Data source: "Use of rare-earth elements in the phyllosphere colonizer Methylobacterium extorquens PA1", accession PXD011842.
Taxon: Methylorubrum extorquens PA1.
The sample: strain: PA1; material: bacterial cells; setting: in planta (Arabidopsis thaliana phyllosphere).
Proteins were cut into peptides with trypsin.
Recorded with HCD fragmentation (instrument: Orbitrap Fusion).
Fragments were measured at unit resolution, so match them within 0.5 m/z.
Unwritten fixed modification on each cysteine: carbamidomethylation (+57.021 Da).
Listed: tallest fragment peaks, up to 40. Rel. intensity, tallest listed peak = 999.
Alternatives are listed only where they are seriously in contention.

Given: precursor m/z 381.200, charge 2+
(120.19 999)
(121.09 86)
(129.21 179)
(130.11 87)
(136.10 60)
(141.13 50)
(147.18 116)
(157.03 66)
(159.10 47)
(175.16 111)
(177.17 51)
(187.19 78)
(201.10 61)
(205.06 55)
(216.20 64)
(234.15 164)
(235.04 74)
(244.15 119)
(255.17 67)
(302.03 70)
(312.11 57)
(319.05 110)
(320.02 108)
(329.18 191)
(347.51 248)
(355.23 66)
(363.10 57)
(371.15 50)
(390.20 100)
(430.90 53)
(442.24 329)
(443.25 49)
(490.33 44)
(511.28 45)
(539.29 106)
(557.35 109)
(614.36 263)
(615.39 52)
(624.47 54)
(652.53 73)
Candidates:
#1 FGDLGPR (confidence 0.99)
Modifications: none | Calculated monoisotopic mass: 760.3868 Da | Cleavages seen: 6 of 6 | Measured neutral mass: 760.385 Da | Stretches of unproven order: none
Identified fragments: y(1)-H2O at 157.03 | y(1) at 175.16 | a(2) at 177.17 | b(2)-H2O at 187.19 | b(2) at 205.06 | y(2)-NH3 at 255.17 | b(3)-H2O at 302.03 | y(3)-NH3 at 312.11 | y(3) at 329.18 | y(4) at 442.24 | y(4) 13C at 443.25 | b(5) at 490.33 | y(5)-H2O at 539.29 | y(5) at 557.35 | y(6) at 614.36 | y(6) 13C at 615.39